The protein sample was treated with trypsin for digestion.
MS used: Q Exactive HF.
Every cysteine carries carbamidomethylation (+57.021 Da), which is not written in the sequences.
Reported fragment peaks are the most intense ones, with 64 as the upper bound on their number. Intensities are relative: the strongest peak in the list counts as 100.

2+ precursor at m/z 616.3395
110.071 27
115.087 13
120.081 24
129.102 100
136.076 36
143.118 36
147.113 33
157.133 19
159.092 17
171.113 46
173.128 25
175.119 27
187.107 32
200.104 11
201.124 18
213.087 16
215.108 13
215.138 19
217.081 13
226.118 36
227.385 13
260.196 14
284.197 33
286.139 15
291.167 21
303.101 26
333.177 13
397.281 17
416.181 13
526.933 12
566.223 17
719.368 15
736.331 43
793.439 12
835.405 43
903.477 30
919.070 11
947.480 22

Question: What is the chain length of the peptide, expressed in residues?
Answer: It has 12 residues.

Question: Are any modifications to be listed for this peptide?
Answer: No, there is none to report.

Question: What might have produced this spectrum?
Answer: AVLLVGLCDSGK, firm

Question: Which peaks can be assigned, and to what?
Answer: y1 (147.113), y3 (291.167), y5 (566.223), y7 (736.331), y8 (835.405), b2 (171.113), b3 (284.197), b4 (397.281), y1-H2O (129.102), y2-NH3 (187.107), a2 (143.118)

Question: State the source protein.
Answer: Signal recognition particle receptor subunit beta (SRPRB, Q9Y5M8), residues 66 to 77.

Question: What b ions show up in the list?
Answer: b2, b3 and b4.

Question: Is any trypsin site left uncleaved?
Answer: No site was missed.